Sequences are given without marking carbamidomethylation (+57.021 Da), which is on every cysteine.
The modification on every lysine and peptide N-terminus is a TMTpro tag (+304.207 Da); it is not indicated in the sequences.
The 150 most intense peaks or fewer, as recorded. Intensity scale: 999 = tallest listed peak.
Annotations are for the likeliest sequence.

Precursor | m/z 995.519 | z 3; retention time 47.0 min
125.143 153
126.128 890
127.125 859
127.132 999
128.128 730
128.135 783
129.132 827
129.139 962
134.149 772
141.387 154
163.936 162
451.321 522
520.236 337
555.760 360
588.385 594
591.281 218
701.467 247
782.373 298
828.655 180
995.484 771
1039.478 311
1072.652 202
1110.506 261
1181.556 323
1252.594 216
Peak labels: 451.321 y1 +K; 588.385 y2 +H; 701.467 y3 +L; 1072.652 y6 +EEI; 782.373 b4; 1039.478 b6 +QE; 1110.506 b7 +A; 1181.556 b8 +A; 1252.594 b9 +A; 126.128 reporter; 127.125 reporter; 127.132 reporter; 128.128 reporter; 128.135 reporter; 129.132 reporter; 129.139 reporter; 134.149 reporter
Assignment: ESCTQEAAALQQQYEEILHK
Confidence: fairly high
Mods: only the fixed ones | Molecular formula: C116[13C]14H208N30[15N]4O43S | Backbone bonds with an ion: 9 of 19 | Protein match: Nesprin-1 (Syne1, Q6ZWR6) | Location: 1621-1640 | Species: Mus musculus

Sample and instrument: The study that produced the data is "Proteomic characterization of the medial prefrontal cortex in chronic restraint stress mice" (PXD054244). Origin (species): Mus musculus. Experimental condition: material: medial prefrontal cortex. Proteolytic enzyme: trypsin. The experiment used Orbitrap Fusion Lumos as its mass spectrometer.